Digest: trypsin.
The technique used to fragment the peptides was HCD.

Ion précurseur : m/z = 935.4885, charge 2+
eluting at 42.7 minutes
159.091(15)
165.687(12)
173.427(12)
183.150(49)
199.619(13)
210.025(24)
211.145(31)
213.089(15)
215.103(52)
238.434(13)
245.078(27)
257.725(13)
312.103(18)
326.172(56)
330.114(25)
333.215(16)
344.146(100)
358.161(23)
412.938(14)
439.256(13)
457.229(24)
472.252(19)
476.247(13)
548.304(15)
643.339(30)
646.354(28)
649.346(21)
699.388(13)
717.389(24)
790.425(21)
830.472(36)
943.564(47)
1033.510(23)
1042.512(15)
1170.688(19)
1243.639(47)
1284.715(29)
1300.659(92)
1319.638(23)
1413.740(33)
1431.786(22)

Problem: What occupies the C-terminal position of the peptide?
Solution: Lysine [K].

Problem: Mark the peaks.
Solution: {"b2+": 215.10, "y3+": 333.22, "b3+": 344.15, "internal DEI": 358.16, "b4+": 457.23, "y5+": 643.34, "y6+": 790.43, "y8+": 1033.51, "y10+": 1243.64, "y11+": 1300.66, "y12+": 1413.74}

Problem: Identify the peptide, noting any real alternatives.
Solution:
  VDEILGPINEFYFSVK (almost certain)
Looks chimeric with: IDPLFNNIIIAGINSQK, charge 2, m/z 935.53; its peaks: b3+ 326.17, b4+ 439.26, y4+ 476.25, y6+ 646.35, y7+ 717.39, y8+ 830.47, y9+ 943.56, y11+ 1170.69